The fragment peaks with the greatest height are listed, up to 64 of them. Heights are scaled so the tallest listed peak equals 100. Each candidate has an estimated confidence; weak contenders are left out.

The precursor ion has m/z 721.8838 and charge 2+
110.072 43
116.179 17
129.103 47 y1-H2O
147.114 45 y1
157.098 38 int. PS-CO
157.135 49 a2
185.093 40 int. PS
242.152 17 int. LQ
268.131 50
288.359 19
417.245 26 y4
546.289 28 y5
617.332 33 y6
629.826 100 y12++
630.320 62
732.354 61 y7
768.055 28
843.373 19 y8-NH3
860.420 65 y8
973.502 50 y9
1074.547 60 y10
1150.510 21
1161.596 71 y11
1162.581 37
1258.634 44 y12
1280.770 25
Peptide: LAPSTLQDAEGNVK
Reliability: 0.99
Alternatives: none found
Elemental formula: C61H103N17O23; Error: +8.2 ppm; Bonds covered: 10 of 13; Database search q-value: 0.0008; From protein: ATP synthase subunit H, mitochondrial (ATP14, Q12349); Protein positions: 48-61; Organism: Saccharomyces cerevisiae; Measured neutral mass: 1441.753 Da

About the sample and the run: Sampled organism(s): Saccharomyces cerevisiae. The peptides come from proteins digested with trypsin. Fragmentation was done with HCD.